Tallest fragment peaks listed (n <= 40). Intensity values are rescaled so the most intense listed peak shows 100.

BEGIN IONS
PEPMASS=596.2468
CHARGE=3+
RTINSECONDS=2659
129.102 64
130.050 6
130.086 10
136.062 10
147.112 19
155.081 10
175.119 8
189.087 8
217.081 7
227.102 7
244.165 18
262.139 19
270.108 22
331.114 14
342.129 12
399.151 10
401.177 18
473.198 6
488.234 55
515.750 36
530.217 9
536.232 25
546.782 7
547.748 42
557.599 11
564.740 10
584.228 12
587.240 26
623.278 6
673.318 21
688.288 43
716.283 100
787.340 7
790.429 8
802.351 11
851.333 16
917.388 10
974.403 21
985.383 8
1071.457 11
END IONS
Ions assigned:
m/z 129.10: y1-H2O
m/z 130.09: y1-NH3
m/z 147.11: y1
m/z 155.08: internal-PG
m/z 227.10: internal-EP
m/z 262.14: y2
m/z 270.11: internal-PGD
m/z 342.13: internal-PED
m/z 399.15: internal-EPGD
m/z 401.18: b3
m/z 488.23: y4
m/z 530.22: b4
m/z 536.23: y10++
m/z 584.23: internal-PGDEGQ
m/z 587.24: b5
m/z 673.32: y6
m/z 688.29: a6
m/z 716.28: b6
m/z 802.35: y7
m/z 917.39: y8
m/z 974.40: y9
m/z 985.38: b9
m/z 1071.46: y10
Potential peptides:
- REDEGEPGDEGQPEDK 0.90
Chemical formula: C70H107N21O34
Calculated mass: 1785.7289 Da
Mass error: -5.8 ppm
Share of listed intensity explained: 71%
Neutral mass: 1785.719 Da

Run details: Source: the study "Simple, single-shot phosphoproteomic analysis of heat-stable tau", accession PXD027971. The study covers Macaca mulatta and Rattus norvegicus. Sample details: material: dorsolateral prefrontal cortex; time: 15.5 years of age; age group: young; extract: heat-stable fraction, TiO2 phosphopeptide enrichment. The digestion used trypsin. MS instrument: Q Exactive.